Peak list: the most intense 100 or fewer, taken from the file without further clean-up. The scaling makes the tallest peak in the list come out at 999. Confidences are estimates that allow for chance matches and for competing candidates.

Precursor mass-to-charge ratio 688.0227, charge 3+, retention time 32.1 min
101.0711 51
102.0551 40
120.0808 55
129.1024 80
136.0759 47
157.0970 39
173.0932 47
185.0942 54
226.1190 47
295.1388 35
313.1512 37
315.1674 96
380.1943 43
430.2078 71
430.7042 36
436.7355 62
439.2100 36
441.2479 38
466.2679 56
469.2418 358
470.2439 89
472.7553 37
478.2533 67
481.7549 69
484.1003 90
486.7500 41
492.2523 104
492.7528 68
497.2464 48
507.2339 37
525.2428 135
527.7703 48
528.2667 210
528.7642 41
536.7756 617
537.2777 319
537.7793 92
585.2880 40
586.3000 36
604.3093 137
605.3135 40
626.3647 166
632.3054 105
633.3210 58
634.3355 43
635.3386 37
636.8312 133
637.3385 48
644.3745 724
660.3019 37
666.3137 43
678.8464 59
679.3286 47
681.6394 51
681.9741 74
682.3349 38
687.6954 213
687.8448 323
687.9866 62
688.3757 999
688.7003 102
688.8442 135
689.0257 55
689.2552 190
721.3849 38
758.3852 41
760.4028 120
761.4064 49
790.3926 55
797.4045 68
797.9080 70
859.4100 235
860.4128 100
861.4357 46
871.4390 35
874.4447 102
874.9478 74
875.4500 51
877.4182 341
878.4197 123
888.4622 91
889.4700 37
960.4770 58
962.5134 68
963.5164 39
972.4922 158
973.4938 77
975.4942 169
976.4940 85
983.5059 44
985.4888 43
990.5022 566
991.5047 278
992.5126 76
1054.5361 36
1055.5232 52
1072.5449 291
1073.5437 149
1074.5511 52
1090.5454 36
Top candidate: ATNTHPPASLPSQKYPGPQA
Estimated confidence: 99%
Modifications: none | Chemical formula: C91H140N26O29 | Monoisotopic mass: 2061.0280 Da | Mass error: +8.9 ppm | Matched intensity: 60% | Cleavages seen: 11 of 19 | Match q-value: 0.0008 | Taxon: Homo sapiens | Precursor neutral mass: 2061.046 Da | Residues the ladder does not order: A1-T2, N3-H5, P6-A8, P16-G17, P18-A20
Fragment annotation: 536.78: y10^2 | 990.50: b10 | 469.24: y5 | 877.42: b9 | 537.28: y10^2 13C | 1072.54: y10 | 991.50: b10 13C | 859.41: b9-18 | 528.27: y10-17^2 | 975.49: y9 | 972.49: b10-18 | 1073.54: y10 13C | 604.31: int(PSQKY) | 525.24: b5 | 636.83: y12^2 | 878.42: b9 13C | 760.40: y7 | 632.31: y6 | 874.44: b17^2 | 860.41: b9-18 13C | 315.17: y3 | 537.78: y10^2 13C2 | 888.46: y8 | 470.24: y5 13C | 976.49: y9 13C | 973.49: b10-18 13C | 992.51: b10 13C2 | 874.95: b17^2 13C | 430.21: b9-18^2 | 797.91: b15^2 13C | 797.40: b15^2 | 962.51: a10 | 466.27: int(PPASL) | 790.39: b8 | 185.09: int(PS) | 1055.52: y10-17 | 1074.55: y10 13C2 | 101.07: immonium Q | 875.45: b17^2 13C2 | 761.41: y7 13C | 637.34: y12^2 13C | 497.25: a5 | 527.77: y10-18^2 | 136.08: immonium Y | 226.12: int(PQ) | 173.09: b2 | 380.19: int(PGPQ) | 486.75: b10-18^2 | 528.76: y10-17^2 13C | 605.31: int(PSQKY) 13C | 963.52: a10 13C | 157.10: int(PS-28) | 441.25: int(PSQK) | 889.47: y8 13C | 313.15: int(PSQ) | 507.23: b5-18 | 439.21: b9^2 | 430.70: b9-17^2 | 1054.54: y10-18 | 295.14: int(PSQ-18) | 871.44: y8-17

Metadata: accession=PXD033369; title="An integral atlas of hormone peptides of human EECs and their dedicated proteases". Organism(s): Homo sapiens. No protease digestion was performed before the peptides were measured. Acquisition was done on Orbitrap Exploris 480.